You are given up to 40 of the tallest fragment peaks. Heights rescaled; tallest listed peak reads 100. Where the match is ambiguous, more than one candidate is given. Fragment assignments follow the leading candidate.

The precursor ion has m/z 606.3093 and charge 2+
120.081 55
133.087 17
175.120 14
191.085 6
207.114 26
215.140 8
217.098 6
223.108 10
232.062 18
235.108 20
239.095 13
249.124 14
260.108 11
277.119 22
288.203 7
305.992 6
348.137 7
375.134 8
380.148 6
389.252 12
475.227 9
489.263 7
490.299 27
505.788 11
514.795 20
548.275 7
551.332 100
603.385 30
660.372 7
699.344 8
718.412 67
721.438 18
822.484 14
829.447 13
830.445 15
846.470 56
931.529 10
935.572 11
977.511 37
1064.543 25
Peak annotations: y6 (718.41), y7 (846.47), F immonium (120.08), y8 (977.51), y5 (603.39), y4 (490.30), a2 (207.11), y9 (1064.54), b2 (235.11), y1 (175.12), y7-NH3 (829.45), y3 (389.25), MQ internal (260.11), MQD internal (375.13), LT internal (215.14), b3-H2O (348.14), y8++ (489.26), y2 (288.20), b2-H2O (217.10)
Sequence: FSMQDLTTIR
Match probability: 99%
Also possible: n/a
PTMs: none | Precursor mass error: +2.0 ppm | Backbone bonds with an ion: 9 of 9 | From protein: Receptor expression-enhancing protein 1 (REEP1, Q9H902) | Organism: Homo sapiens | Precursor neutral mass: 1210.604 Da

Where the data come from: Source organism: Homo sapiens. Note that fragmentation was by HCD.